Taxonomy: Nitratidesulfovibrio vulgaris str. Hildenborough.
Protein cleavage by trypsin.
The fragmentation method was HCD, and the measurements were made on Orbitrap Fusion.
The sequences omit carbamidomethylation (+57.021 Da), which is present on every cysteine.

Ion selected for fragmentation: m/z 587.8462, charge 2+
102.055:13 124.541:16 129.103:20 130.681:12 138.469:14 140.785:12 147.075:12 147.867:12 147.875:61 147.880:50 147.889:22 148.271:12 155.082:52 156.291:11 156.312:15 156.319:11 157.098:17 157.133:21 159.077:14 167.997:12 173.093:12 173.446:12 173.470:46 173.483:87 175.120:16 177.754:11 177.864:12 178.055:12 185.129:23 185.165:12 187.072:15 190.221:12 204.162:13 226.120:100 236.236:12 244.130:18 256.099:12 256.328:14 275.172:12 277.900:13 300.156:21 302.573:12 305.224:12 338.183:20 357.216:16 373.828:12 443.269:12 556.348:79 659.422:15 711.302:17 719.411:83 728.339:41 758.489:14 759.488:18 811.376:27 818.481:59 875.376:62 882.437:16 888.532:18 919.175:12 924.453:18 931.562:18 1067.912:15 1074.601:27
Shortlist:
* ATALVYPALAGK	99%
Modified residues: none
Calculated monoisotopic mass: 1173.6758 Da
Share of listed intensity explained: 31%
Bond coverage: 6 of 11
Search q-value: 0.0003
Protein match: Glyceraldehyde-3-phosphate dehydrogenase (gap-2, Q72A53)
Location: 214-225
Taxon: Nitratidesulfovibrio vulgaris
Residues the ladder does not order: A1-T2, P7-L9, A10-K12
Peak identities:
102.055 13 ?
124.541 16 ?
129.103 20 y_1-H2O
130.681 12 ?
138.469 14 ?
140.785 12 ?
147.075 12 ?
147.867 12 ?
147.875 61 ?
147.880 50 ?
147.889 22 ?
148.271 12 ?
155.082 52 b_2-H2O
156.291 11 ?
156.312 15 ?
156.319 11 ?
157.098 17 ?
157.133 21 ?
159.077 14 ?
167.997 12 ?
173.093 12 b_2
173.446 12 ?
173.470 46 ?
173.483 87 ?
175.120 16 ?
177.754 11 ?
177.864 12 ?
178.055 12 ?
185.129 23 ?
185.165 12 ?
187.072 15 ?
190.221 12 ?
204.162 13 ?
226.120 100 b_3-H2O
236.236 12 ?
244.130 18 b_3
256.099 12 ?
256.328 14 ?
275.172 12 y_3
277.900 13 ?
300.156 21 ?
302.573 12 ?
305.224 12 ?
338.183 20 ?
357.216 16 b_4
373.828 12 ?
443.269 12 ?
556.348 79 y_6
659.422 15 ?
711.302 17 ?
719.411 83 y_7
728.339 41 ?
758.489 14 ?
759.488 18 ?
811.376 27 ?
818.481 59 y_8
875.376 62 ?
882.437 16 ?
888.532 18 ?
919.175 12 ?
924.453 18 ?
931.562 18 y_9
1067.912 15 ?
1074.601 27 ?